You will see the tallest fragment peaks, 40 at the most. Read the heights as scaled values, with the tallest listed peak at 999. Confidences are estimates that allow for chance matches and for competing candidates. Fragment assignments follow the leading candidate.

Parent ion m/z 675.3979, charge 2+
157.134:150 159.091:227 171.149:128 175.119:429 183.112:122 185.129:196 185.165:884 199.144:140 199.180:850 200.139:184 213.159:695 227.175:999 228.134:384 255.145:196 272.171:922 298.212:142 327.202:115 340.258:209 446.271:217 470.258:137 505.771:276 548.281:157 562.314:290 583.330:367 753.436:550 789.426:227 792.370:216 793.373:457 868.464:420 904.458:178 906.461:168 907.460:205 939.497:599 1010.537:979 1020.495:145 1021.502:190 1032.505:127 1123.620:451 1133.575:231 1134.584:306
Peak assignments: {"175.119": "y1", "446.271": "y4", "583.330": "y5", "753.436": "y7", "868.464": "y8", "939.497": "y9", "470.258": "y9^2", "1010.537": "y10", "505.771": "y10^2", "1123.620": "y11", "562.314": "y11^2", "227.175": "b2", "340.258": "b3", "199.180": "a2", "157.134": "int(IA-28)", "185.129": "int(IA)", "298.212": "int(LIA)"}
Possible peptides:
  LLIAADGIHSALR [0.99]
Theoretical neutral mass: 1348.7827 Da
Share of listed intensity explained: 52%
Backbone bonds with an ion: 8 of 12
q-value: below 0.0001
Organism: Ruegeria pomeroyi
Measured neutral mass: 1348.781 Da

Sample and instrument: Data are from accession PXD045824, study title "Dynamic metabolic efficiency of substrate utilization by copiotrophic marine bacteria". Species in the dataset: Alteromonas macleodii and Ruegeria pomeroyi DSS-3. Sample details: strain: DSS-3; material: cells; medium: acetate. Protein digestion was performed with trypsin. Instrument: Orbitrap Fusion.